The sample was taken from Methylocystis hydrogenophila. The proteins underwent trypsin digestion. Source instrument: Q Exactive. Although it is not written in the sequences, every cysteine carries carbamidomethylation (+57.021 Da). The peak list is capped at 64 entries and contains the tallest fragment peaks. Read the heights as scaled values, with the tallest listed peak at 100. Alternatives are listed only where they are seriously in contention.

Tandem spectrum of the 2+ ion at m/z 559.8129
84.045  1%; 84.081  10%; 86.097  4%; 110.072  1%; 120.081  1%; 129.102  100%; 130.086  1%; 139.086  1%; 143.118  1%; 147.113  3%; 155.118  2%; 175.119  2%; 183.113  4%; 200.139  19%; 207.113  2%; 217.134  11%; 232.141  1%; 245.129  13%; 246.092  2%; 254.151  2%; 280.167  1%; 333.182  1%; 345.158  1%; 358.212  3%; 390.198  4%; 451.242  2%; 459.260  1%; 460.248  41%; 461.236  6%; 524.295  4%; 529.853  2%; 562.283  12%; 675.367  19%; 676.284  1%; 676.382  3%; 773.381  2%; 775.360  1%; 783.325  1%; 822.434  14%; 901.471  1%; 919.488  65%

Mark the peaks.
147.113: y1 +K
390.198: y4 +GGE
461.236: y5 +A
562.283: y6 +T
675.367: y7 +L
822.434: y8 +F
919.488: y9 +P
460.248: y9^2
524.295: y10^2 +K
200.139: b2 +AK
129.102: y1-18
130.086: y1-17
901.471: y9-18
451.242: y9-18^2
183.113: b2-17
280.167: b3-17
217.134: internal PF-28
245.129: internal PF
358.212: internal PFL
459.260: internal PFLT
84.045: imm. E-18
84.081: imm. K-17
86.097: imm. L/I
120.081: imm. F

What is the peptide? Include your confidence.
#1 AKPFLTAGGEK: 99%